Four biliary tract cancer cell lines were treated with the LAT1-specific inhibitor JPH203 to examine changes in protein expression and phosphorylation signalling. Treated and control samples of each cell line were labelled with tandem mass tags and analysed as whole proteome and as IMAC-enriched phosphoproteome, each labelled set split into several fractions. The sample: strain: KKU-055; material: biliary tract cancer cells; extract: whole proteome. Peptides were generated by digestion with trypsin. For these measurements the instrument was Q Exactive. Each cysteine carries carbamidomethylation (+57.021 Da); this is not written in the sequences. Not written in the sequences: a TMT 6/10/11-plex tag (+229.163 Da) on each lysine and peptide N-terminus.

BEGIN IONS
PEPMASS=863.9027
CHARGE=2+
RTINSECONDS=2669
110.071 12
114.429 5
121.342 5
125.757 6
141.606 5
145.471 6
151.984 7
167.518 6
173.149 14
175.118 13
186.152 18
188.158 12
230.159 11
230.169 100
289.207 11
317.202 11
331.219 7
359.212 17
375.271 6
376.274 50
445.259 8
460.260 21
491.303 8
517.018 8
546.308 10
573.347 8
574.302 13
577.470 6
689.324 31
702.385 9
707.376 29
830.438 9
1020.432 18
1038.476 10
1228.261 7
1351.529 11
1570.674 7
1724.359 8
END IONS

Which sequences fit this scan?
SQEDSEDSEDK, 0.99

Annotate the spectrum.
m/z 230.169: whole tag
m/z 289.207: a1
m/z 317.202: b1
m/z 376.274: y1
m/z 445.259: b2
m/z 491.303: y2
m/z 546.308: a3
m/z 574.302: b3
m/z 689.324: b4
m/z 707.376: y4
m/z 1020.432: b7
m/z 1038.476: y7
m/z 1351.529: b10

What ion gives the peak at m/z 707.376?
m/z 707.376, ion y4, the last 4 residues (SEDK), charge 1+.

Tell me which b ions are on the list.
b1, b2, b3, b4, b7 and b10.